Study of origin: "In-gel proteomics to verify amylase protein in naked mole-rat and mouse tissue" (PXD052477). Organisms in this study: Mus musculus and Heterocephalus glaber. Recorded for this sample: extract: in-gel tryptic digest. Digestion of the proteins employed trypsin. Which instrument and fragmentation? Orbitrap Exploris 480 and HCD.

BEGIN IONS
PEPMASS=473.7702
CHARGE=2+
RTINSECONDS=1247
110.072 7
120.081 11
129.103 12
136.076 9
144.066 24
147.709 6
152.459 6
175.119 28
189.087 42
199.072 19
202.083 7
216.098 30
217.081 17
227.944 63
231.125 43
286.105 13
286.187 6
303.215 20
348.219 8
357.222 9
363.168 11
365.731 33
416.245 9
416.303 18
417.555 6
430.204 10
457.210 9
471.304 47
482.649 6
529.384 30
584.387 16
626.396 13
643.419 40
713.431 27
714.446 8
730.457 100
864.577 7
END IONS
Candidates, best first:
  DTSNLLKR, 99%
PTMs: none | Formula: C39H71N13O14 | Mass error: +1.6 ppm | Intensity explained: 55% | Cleavages seen: 6 of 7 | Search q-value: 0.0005 | Stretches of unproven order: D1-T2
Identified fragments:
mz,ion
175.119,y1
189.087,a2
199.072,b2-H2O
202.083,internal SN
217.081,b2
286.105,b3-H2O
286.187,y2-NH3
303.215,y2
357.222,y6-NH3 2+
365.731,y6 2+
416.303,y3
529.384,y4
626.396,y5-NH3
643.419,y5
713.431,y6-NH3
730.457,y6